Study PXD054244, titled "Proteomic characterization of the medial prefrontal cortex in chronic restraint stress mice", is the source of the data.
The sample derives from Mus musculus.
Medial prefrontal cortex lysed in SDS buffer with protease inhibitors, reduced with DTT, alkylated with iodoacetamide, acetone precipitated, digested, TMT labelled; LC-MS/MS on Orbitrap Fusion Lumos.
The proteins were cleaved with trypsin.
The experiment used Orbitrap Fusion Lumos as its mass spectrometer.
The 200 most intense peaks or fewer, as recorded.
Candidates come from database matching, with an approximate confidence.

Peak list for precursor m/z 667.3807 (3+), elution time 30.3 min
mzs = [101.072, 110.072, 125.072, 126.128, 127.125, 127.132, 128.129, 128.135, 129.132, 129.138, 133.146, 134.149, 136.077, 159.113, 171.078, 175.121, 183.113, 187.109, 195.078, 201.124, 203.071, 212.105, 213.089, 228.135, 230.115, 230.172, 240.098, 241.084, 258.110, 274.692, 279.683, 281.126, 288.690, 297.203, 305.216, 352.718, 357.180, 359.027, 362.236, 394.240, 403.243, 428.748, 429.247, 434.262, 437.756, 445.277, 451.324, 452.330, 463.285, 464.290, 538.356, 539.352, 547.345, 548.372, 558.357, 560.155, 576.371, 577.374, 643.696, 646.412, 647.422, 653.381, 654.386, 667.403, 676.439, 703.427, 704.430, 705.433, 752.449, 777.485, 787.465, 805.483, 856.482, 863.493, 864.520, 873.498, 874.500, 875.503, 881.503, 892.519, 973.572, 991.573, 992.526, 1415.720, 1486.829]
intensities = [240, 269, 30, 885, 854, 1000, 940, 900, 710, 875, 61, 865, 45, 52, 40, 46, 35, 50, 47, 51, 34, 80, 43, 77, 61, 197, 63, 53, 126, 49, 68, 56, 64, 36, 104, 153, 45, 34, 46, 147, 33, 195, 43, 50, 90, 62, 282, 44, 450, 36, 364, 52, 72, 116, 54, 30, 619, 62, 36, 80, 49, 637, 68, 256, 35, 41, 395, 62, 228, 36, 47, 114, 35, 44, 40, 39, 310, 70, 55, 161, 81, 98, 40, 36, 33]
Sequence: (tmtpro)-DTLDFLVSEQPK(tmtpro) - 99%
PTMs: a TMTpro tag on the N-terminus and a TMTpro tag on K12; Molecular formula: C78[13C]14H148N16[15N]4O28; Theoretical neutral mass: 1999.1123 Da; Error: +4.0 ppm; Bond coverage: 6 of 11; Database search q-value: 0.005; Taxon: Mus musculus; Measured neutral mass: 1999.120 Da; Order not shown by the fragments: D1-L6
Peak annotations:
127.13 reporter ion
128.13 reporter ion
128.14 reporter ion
126.13 reporter ion
129.14 reporter ion
134.15 reporter ion
127.13 reporter ion
129.13 reporter ion
874.50 y5-H2O+
451.32 y1+
101.07 immonium Q
892.52 y5+
394.24 y4-H2O++
548.37 y2+
805.48 y4+
305.22 intact tag
991.57 y6+
437.76 y5-H2O++
973.57 y6-H2O+
875.50 y5-H2O+ iso1
133.15 reporter ion
274.69 y2++
787.47 y4-H2O+
452.33 y1+ iso1
676.44 y3+
403.24 y4++